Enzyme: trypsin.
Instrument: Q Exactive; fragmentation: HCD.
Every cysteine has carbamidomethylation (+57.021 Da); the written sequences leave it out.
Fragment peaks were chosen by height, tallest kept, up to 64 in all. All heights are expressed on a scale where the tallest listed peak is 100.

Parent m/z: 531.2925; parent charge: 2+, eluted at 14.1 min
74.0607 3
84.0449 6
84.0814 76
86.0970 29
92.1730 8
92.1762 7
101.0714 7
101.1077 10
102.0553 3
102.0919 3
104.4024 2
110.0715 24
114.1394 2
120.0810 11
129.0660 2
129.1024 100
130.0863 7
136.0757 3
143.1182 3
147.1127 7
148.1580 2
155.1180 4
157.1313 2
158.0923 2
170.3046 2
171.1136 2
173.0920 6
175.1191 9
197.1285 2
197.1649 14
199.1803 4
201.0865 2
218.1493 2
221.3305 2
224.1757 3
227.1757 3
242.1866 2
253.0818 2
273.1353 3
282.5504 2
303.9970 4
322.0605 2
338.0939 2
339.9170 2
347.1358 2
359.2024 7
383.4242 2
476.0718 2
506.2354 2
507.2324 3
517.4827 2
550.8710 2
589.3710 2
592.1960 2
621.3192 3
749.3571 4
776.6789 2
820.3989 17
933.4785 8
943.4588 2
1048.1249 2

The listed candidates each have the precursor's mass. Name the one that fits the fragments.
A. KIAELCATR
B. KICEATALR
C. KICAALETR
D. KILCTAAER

The answer is A.

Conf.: 99%
Annotated peaks: 175.1191 y1+ | 507.2324 y4+ | 749.3571 y6+ | 820.3989 y7+ | 933.4785 y8+ | 242.1866 b2+ | 158.0923 y1-NH3+ | 224.1757 b2-H2O+ | 101.1077 a1+ | 74.0607 immonium T | 84.0449 immonium E-H2O | 84.0814 immonium K-NH3 | 86.0970 immonium L/I | 102.0553 immonium E